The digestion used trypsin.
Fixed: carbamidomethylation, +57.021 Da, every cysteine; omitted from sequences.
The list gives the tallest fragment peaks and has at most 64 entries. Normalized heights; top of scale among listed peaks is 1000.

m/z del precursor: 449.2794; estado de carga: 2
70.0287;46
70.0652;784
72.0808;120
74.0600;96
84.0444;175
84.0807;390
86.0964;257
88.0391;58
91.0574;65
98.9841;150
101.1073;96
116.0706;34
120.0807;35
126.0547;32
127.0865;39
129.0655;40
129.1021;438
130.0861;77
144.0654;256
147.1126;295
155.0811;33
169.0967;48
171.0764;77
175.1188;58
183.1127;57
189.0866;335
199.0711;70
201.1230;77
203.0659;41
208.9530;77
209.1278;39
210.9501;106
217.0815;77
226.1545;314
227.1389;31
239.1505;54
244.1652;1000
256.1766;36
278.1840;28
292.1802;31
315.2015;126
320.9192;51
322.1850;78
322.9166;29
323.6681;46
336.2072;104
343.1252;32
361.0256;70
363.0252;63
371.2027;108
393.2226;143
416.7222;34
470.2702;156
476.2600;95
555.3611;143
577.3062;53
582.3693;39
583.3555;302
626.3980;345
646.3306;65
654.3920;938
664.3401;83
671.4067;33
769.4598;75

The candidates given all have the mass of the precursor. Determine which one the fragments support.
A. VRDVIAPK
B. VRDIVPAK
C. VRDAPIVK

A, VRDVIAPK. A count of matched b and y ions gives 9 for A, 6 for B and 3 for C.

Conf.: 0.99
Fragment ions:
70.0652,immonium P
72.0808,immonium V
84.0807,immonium K-NH3
86.0964,immonium L/I
88.0391,immonium D
101.1073,immonium K
129.1021,y1-H2O
130.0861,y1-NH3
147.1126,y1
169.0967,int. AP
226.1545,y2-H2O
227.1389,y2-NH3
239.1505,b2-NH3
244.1652,y2
256.1766,b2
292.1802,b5++
315.2015,y3
371.2027,b3
470.2702,b4
555.3611,a5
583.3555,b5
626.3980,a6
654.3920,b6